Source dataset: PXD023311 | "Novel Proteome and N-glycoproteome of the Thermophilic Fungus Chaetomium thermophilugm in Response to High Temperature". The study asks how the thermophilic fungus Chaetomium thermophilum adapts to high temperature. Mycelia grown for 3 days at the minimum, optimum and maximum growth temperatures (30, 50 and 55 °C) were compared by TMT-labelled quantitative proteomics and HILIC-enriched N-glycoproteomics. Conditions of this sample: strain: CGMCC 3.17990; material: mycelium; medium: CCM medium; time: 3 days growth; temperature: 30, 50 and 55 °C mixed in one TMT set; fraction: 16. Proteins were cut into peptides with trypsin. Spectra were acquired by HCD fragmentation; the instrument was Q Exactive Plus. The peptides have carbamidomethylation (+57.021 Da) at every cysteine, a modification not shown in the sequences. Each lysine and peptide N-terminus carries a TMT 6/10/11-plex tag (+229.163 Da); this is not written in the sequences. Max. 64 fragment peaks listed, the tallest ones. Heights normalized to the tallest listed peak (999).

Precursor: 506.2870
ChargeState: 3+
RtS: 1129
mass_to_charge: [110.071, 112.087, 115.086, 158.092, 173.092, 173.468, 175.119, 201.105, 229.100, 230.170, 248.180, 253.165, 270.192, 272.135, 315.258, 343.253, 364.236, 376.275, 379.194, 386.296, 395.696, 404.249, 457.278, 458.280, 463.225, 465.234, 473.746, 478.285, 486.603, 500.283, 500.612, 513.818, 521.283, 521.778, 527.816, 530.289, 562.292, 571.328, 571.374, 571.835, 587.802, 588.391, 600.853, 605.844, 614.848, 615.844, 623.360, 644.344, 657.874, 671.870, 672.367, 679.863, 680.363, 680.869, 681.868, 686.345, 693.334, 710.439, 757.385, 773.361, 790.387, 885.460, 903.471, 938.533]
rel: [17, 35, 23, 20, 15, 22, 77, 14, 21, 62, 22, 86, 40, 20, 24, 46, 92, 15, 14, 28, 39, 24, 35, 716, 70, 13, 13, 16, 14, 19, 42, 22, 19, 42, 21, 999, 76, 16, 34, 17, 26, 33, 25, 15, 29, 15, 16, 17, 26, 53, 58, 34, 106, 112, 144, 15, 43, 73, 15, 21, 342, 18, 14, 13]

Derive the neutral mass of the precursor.
Using (m/z − 1.00728) × 3, the mass is 1515.839 Da.

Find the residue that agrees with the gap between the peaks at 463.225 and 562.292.
Gap of 99.067 observed, consistent with residue mass 99.068 for valine (V).

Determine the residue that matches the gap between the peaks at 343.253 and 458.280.
Difference 115.027, in line with aspartate (D) (residue mass 115.027).

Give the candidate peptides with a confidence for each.
IDLRPMVSSNR - 0.99

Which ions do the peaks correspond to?
112.087 immonium R-NH3
158.092 y1-NH3+
175.119 y1+
201.105 int(PM-CO)
229.100 int(PM)
230.170 intact tag
270.192 int(LR)
272.135 y2-NH3+
315.258 a1+
343.253 b1+
364.236 b4++
395.696 y7++
404.249 b5-NH3++
458.280 b2+
463.225 y4+
465.234 y8-NH3++
473.746 y8++
478.285 b6++
500.283 prec-H2O+++
500.612 prec-NH3+++
521.283 y9-H2O++
521.778 y9-NH3++
527.816 b7++
530.289 y9++
562.292 y5+
571.328 b8++
571.835 b8++ isotope
587.802 y10++
605.844 b9-H2O++
614.848 b9++
671.870 b10++
672.367 b10++ isotope
693.334 y6+
710.439 b4-NH3+
773.361 y7-NH3+
790.387 y7+
938.533 b6-NH3+

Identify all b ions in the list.
b1, b2, b4, b6, b7, b8, b9 and b10.

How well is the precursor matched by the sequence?
Theory gives m/z 506.2871; the error is then -0.2 ppm.

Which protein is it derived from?
Peptide hydrolase (CTHT_0000910, G0RYX4, Chaetomium thermophilum), residues 26 to 36.